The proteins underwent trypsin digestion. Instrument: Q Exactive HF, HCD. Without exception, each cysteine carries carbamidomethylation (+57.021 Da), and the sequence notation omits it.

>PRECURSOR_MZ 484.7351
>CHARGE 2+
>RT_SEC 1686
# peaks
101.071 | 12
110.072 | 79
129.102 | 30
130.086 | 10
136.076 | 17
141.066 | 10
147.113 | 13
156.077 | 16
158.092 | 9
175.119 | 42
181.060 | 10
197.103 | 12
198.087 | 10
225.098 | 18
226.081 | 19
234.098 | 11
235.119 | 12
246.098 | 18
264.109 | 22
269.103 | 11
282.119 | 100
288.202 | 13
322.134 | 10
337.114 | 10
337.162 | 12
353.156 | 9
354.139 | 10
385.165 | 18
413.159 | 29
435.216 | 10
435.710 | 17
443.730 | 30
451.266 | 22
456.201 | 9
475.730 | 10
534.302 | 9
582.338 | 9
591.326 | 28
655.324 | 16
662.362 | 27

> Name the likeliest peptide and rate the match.
QNAGM[+15.9949]YLR 99%

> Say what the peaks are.
101.071 [a1] | 136.076 [Y immonium] | 158.092 [y1-NH3] | 175.119 [y1] | 225.098 [b2-H2O] | 226.081 [b2-NH3] | 288.202 [y2] | 353.156 [b4-H2O] | 354.139 [b4-NH3] | 451.266 [y3] | 475.730 [prec-H2O++] | 534.302 [y4-CH4SO] | 591.326 [y5-CH4SO] | 655.324 [y5] | 662.362 [y6-CH4SO]